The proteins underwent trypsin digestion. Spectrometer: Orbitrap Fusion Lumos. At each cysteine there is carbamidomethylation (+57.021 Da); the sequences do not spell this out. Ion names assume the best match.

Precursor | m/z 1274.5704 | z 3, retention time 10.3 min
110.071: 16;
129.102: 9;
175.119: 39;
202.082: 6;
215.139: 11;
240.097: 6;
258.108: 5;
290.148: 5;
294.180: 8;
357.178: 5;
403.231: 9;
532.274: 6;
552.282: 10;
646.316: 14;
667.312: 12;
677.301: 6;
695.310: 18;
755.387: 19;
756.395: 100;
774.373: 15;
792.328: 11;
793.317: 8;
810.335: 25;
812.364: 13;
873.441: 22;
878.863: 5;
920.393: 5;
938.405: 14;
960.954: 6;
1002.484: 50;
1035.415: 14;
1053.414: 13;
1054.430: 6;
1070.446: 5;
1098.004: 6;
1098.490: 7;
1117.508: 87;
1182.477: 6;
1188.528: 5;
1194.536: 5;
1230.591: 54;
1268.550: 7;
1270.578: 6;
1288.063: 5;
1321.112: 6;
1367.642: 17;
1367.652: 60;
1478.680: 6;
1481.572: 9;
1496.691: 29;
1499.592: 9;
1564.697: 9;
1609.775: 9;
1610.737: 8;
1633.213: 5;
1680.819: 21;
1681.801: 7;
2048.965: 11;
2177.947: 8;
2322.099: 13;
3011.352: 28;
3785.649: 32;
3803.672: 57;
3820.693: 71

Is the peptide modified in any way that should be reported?
Negative.

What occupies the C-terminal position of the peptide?
It is arginine (R).

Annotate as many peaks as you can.
- Imm-H, 110.071
- y(1), 175.119
- internal-NS, 202.082
- a(2), 215.139
- internal-EQ-H2O, 240.097
- internal-EQ, 258.108
- y(2), 290.148
- b(3), 357.178
- y(3), 403.231
- y(4), 532.274
- y(5), 646.316
- a(6), 667.312
- b(6)-H2O, 677.301
- b(6), 695.310
- y(6), 774.373
- b(7)-H2O, 792.328
- b(7)-NH3, 793.317
- b(7), 810.335
- y(7), 873.441
- b(16)²⁺, 878.863
- b(9)-H2O, 920.393
- b(9), 938.405
- y(16)-NH3²⁺, 960.954
- y(8), 1002.484
- b(10)-H2O, 1035.415
- b(10), 1053.414
- y(18)²⁺, 1098.004
- y(9), 1117.508
- b(11), 1182.477
- y(10), 1230.591
- prec-H2O³⁺, 1268.550
- b(23)-NH3²⁺, 1288.063
- y(11), 1367.652
- y(12)-H2O, 1478.680
- b(14)-H2O, 1481.572
- y(12), 1496.691
- b(14), 1499.592
- y(13), 1609.775
- y(14), 1680.819
- y(17)-NH3, 2048.965

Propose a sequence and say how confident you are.
ELNSNHDGADETSEKEQQEAIEHIDEVQNEIDR (99%)

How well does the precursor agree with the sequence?
theoretical_mz=1274.5705; error=-0.1 ppm.